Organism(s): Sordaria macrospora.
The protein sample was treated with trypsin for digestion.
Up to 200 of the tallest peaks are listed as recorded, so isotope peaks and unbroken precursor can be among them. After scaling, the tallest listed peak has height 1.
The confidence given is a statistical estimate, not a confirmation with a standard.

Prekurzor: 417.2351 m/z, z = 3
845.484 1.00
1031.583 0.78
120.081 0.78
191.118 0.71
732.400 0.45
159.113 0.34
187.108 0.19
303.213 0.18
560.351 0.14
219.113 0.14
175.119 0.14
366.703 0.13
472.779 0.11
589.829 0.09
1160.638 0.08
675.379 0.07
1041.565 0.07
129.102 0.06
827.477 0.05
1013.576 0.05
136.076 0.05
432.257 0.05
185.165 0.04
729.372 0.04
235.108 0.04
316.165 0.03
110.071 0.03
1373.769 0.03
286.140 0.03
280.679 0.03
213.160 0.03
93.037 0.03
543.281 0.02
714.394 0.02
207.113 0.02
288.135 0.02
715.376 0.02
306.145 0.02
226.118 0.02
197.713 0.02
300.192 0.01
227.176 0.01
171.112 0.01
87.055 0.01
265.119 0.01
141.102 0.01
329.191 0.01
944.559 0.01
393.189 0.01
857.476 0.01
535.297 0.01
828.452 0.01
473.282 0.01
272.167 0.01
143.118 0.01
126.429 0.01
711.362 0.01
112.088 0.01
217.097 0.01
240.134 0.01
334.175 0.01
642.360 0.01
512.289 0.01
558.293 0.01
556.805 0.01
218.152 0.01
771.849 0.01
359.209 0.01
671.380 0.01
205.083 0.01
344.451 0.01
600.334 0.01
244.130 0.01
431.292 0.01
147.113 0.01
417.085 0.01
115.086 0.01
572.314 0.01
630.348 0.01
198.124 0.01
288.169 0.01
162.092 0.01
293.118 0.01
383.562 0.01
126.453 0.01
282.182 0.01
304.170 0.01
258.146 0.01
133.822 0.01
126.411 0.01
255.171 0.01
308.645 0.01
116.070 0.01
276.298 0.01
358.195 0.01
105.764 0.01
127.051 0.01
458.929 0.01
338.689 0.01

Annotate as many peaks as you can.
175.119 → y1
303.213 → y2
432.257 → y3
560.351 → y4
280.679 → y4^2
675.379 → y5
732.400 → y6
366.703 → y6^2
845.484 → y7
944.559 → y8
472.779 → y8^2
1031.583 → y9
589.829 → y10^2
219.113 → b2
306.145 → b3
272.167 → y4-NH3^2
329.191 → y5-H2O^2
714.394 → y6-H2O
715.376 → y6-NH3
827.477 → y7-H2O
828.452 → y7-NH3
1013.576 → y9-H2O
1160.638 → y10-H2O
288.135 → b3-H2O
191.118 → a2
143.118 → LG-CO internal
159.113 → SV-CO internal
171.112 → LG internal
185.165 → VL-CO internal
187.108 → SV internal
207.113 → FS-CO internal
213.160 → VL internal
217.097 → FS-H2O internal
235.108 → FS internal
240.134 → KE-H2O internal
244.130 → DK internal
258.146 → KE internal
282.182 → SVL-H2O internal
286.140 → LGD internal
300.192 → SVL internal
316.165 → FSV-H2O internal
334.175 → FSV internal
112.088 → immonium R-NH3
120.081 → immonium F
473.282 → y8^2+i

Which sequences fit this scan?
#1 AFSVLGDKEKR, almost certain, 99%